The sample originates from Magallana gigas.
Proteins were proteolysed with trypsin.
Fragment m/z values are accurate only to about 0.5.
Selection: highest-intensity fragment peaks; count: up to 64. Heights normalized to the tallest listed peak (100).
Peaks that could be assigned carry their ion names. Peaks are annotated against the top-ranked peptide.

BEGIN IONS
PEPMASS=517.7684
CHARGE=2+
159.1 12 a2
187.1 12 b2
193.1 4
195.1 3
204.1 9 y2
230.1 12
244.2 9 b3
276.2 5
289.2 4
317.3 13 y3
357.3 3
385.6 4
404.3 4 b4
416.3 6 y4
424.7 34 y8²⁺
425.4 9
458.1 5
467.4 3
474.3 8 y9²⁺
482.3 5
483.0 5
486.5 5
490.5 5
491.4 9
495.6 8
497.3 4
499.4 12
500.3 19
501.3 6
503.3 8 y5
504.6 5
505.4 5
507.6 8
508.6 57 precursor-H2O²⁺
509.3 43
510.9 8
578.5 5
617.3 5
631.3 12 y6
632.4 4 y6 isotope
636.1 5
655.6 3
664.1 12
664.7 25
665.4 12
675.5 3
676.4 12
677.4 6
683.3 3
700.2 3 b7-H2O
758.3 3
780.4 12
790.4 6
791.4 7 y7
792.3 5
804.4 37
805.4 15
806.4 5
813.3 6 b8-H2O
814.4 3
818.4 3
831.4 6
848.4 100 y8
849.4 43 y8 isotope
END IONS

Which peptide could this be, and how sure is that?
SVGC(cam)QSVLGK - confident, 99%

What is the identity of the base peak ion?
Assignment for m/z 848.4: y8, i.e. the last 8 residues (GCQSVLGK), charge 1+.

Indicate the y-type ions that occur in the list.
y2, y3, y4, y5, y6, y7, y8 and y9.

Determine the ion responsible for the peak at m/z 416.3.
Peak at m/z 416.3, assigned y4: the last 4 residues (VLGK), charge 1+.